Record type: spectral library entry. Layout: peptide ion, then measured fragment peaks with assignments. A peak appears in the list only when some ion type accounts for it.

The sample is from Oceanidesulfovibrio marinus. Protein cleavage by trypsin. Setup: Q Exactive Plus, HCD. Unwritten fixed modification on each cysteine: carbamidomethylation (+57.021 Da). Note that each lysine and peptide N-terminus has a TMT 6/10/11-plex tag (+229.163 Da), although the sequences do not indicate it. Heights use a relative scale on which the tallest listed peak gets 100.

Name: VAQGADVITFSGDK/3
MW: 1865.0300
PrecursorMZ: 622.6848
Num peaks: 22
120.081 50 imm(F)
197.128 13 int(IT-18)
215.139 9 int(IT)
221.128 20 int(TF-28)
230.170 18 whole tag
244.093 8 int(GAD)
249.123 8 int(TF)
329.238 6 b1
376.275 46 y1
400.275 8 b2
491.303 17 y2
528.334 12 b3
548.324 57 y3
585.356 8 b4
635.356 65 y4
656.391 11 b5
771.419 100 b6
782.424 28 y5
870.489 52 b7
883.472 28 y6
983.572 11 b8
1066.611 10 b9-18
Conf.: 99%